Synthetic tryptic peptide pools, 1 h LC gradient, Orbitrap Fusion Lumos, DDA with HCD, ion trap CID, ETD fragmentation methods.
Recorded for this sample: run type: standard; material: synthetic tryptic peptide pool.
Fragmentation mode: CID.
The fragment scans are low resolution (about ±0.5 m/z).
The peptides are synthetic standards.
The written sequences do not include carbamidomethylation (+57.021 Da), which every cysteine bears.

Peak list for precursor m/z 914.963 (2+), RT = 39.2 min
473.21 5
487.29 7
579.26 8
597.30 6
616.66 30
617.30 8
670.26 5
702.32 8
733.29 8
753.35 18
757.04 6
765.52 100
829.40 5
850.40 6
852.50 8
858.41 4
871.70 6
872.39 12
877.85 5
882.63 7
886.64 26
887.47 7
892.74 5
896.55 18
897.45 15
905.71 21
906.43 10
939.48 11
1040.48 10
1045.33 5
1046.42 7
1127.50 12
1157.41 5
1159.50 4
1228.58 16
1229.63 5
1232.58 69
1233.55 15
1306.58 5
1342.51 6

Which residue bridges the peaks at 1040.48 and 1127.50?
Gap of 87.02 observed, consistent with residue mass 87.03 for serine (S).

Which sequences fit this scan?
(pyro)-QTFLQTSTSVHELAQR
Confidence: confident

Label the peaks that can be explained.
y(4)+ (487.29) | y(6)+ (753.35) | y(7)+ (852.50) | y(8)+ (939.48) | y(9)+ (1040.48) | y(10)+ (1127.50) | y(11)+ (1228.58) | b(4)+ (473.21) | b(6)+ (702.32) | b(12)+ (1342.51) | y(15)-H2O++ (850.40) | b(8)-H2O+ (872.39) | parent-H2O++ (905.71) | y(11)+ M+1 (1229.63)

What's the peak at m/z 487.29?
m/z 487.29 is labelled y(4)+, which refers to the last 4 residues (LAQR), charge 1+.

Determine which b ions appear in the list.
b4, b6 and b12.

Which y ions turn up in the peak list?
y4, y6, y7, y8, y9, y10 and y11.